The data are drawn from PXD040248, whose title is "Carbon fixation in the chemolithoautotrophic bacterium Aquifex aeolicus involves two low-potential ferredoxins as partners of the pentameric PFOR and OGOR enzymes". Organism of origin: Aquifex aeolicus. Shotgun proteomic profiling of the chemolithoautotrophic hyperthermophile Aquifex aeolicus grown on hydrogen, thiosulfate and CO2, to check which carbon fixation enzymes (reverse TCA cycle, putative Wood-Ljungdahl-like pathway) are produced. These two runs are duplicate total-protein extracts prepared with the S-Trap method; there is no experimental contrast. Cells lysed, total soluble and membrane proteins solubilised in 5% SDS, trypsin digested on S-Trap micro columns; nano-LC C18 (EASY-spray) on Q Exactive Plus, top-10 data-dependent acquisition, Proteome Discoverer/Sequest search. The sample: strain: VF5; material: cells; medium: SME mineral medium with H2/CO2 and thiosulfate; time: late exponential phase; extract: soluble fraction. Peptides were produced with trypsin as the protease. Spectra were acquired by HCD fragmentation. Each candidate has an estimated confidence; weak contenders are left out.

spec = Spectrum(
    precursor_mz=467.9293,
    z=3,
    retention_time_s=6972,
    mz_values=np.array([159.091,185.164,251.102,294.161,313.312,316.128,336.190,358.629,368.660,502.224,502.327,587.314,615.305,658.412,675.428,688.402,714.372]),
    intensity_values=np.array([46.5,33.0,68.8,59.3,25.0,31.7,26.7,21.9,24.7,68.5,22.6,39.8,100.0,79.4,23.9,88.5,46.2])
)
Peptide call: SEREIVWEILK
Confidence in the match: 0.90
Molecular formula: C64H104N16O19
Calculated monoisotopic mass: 1400.7664 Da
Precursor mass error: -0.2 ppm
Cleavages seen: 4 of 10
Source protein: Gamma-glutamyl phosphate reductase (proA, O67166)
Residues whose order the peaks leave open: S1-E4, E8-K11
Fragment ions:
615.305 b5
688.402 y5
502.224 b4
159.091 W immonium
714.372 b6
587.314 a5
316.128 int(WE)
336.190 y5-NH3²⁺
502.327 y4